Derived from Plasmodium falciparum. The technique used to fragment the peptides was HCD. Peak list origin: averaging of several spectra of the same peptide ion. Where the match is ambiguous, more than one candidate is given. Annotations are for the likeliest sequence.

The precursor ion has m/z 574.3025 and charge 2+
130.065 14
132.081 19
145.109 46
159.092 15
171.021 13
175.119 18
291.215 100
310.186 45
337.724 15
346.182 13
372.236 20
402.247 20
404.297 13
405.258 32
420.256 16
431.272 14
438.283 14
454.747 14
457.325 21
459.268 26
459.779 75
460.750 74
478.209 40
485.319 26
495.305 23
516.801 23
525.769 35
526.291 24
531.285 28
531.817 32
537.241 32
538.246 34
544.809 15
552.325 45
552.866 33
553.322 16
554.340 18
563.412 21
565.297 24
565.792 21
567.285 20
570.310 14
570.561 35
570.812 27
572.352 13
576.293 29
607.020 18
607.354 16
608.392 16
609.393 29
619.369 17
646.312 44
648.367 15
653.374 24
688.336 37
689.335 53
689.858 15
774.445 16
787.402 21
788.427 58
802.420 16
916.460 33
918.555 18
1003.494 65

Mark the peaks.
145.109 → intact tag
159.092 → W immonium
175.119 → y1
346.182 → b2
431.272 → a3
459.268 → b3
565.297 → precursor-H2O^2+
565.792 → precursor-NH3^2+
688.336 → b5
689.335 → y5
787.402 → b6
802.420 → y6
916.460 → y7

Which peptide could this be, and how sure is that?
(+144.10)-SNIDNVWR
ID confidence: very high
Other possibilities: nothing close